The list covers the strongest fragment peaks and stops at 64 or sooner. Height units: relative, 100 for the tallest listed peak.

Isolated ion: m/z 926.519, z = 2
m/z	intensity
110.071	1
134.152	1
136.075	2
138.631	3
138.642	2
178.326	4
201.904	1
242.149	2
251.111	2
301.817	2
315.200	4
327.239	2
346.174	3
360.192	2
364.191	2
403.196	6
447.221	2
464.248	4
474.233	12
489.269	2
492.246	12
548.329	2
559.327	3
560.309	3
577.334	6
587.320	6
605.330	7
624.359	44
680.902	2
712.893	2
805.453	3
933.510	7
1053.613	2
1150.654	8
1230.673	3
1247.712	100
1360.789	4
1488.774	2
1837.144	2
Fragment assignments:
mz,ion
136.08,immonium Y
242.15,int LGA
315.20,y3
346.17,b3-H2O
364.19,b3
403.20,b4-H2O
464.25,a5
474.23,b5-H2O
492.25,b5
577.33,a6
587.32,b6-H2O
605.33,b6
624.36,y12++
680.90,y13++
1053.61,y10
1150.65,y11
1230.67,y12-NH3
1247.71,y12
1360.79,y13
Putative IDs:
1. SYLGALPPGNLVQVQPAK [high]
Molecular formula: C85H138N22O24 | Cleavages seen: 6 of 17 | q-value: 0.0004 | Precursor neutral mass: 1851.023 Da

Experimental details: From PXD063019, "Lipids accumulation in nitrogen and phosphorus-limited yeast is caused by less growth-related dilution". The study's record names Yarrowia lipolytica and Rhodotorula toruloides. Conditions of this sample: strain: IFO0880; material: cells; method: label-free data-dependent acquisition, Orbitrap Fusion Lumos. Digested with trypsin. The technique used to fragment the peptides was HCD.